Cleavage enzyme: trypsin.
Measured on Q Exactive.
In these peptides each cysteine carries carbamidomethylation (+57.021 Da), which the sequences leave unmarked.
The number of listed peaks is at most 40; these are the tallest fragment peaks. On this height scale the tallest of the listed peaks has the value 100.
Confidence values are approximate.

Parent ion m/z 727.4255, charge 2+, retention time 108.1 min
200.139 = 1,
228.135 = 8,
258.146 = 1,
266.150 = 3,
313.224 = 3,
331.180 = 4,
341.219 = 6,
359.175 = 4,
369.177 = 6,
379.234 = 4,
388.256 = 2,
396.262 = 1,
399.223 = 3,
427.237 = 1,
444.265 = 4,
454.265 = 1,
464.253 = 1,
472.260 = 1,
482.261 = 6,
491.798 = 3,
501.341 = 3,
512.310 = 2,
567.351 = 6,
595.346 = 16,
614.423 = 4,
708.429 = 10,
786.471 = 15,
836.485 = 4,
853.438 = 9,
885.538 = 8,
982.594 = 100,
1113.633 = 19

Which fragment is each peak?
388.256  y3 +IQK
501.341  y4 +L
614.423  y5 +L
786.471  y7 +GD
885.538  y8 +V
982.594  y9 +P
491.798  y9^2
1113.633  y10 +M
228.135  b3 +GGI
341.219  b4 +L
472.260  b5 +M
258.146  y2-NH3
200.139  a3
313.224  a4
444.265  a5
369.177  int. PVGD
399.223  int. GDLL
482.261  int. PVGDL
595.346  int. PVGDLL

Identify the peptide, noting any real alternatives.
GGILMPVGDLLIQK
Reliability: 99%